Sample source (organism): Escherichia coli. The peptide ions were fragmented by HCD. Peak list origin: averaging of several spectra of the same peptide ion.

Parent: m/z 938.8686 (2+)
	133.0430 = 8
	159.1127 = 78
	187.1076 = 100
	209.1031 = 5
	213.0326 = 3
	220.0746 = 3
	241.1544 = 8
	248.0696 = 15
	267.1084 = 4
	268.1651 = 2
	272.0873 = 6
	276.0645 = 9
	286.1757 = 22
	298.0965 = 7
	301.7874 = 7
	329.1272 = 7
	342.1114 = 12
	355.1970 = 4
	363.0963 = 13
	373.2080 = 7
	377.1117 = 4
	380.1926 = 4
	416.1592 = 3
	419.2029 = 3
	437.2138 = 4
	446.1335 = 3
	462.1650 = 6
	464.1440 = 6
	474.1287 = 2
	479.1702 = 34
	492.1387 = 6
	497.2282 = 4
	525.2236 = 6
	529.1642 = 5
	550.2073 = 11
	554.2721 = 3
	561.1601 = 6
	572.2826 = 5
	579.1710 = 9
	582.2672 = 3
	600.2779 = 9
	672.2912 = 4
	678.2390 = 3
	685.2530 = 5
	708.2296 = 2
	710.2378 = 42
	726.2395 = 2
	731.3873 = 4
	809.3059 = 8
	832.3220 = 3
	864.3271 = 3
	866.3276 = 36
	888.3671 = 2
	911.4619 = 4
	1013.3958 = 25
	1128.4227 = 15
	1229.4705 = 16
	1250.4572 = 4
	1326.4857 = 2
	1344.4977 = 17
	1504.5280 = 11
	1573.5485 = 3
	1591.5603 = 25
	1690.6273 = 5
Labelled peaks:
342.1114	y(2)+ +C[Carbamidomethyl]Y
479.1702	y(3)+ +H
550.2073	y(4)+ +A
710.2378	y(5)+ +C[Carbamidomethyl]
809.3059	y(6)+ +V
866.3276	y(7)+ +G
1013.3958	y(8)+ +F
1128.4227	y(9)+ +D
1229.4705	y(10)+ +T
1344.4977	y(11)+ +D
1504.5280	y(12)+ +C[Carbamidomethyl]
1591.5603	y(13)+ +S
1690.6273	y(14)+ +V
187.1076	b(2)+ +SV
286.1757	b(3)+ +V
373.2080	b(4)+ +S
1326.4857	y(11)-H2O+
1573.5485	y(13)-H2O+
268.1651	b(3)-H2O+
355.1970	b(4)-H2O+
159.1127	a(2)+
209.1031	int(AH)
220.0746	int(SC[Carbamidomethyl]-CO)
248.0696	int(SC[Carbamidomethyl])
276.0645	int(C[Carbamidomethyl]D)
298.0965	int(HC[Carbamidomethyl])
363.0963	int(SC[Carbamidomethyl]D)
377.1117	int(C[Carbamidomethyl]DT)
462.1650	int(VSC[Carbamidomethyl]D)
464.1440	int(SC[Carbamidomethyl]DT)
492.1387	int(C[Carbamidomethyl]DTD)
529.1642	int(C[Carbamidomethyl]AHC[Carbamidomethyl])
133.0430	C(cam) immonium
ID: SVVSC[Carbamidomethyl]DTDFGVC[Carbamidomethyl]AHC[Carbamidomethyl]Y
Certainty: 0.99
Monoisotopic mass: 1875.7226 Da | Matched intensity: 81% | Source protein: DNA-directed RNA polymerase subunit beta' (rpoC, P0A8T7) | Position in protein: 884-899 | Stretches of unproven order: S1-V2, C15-Y16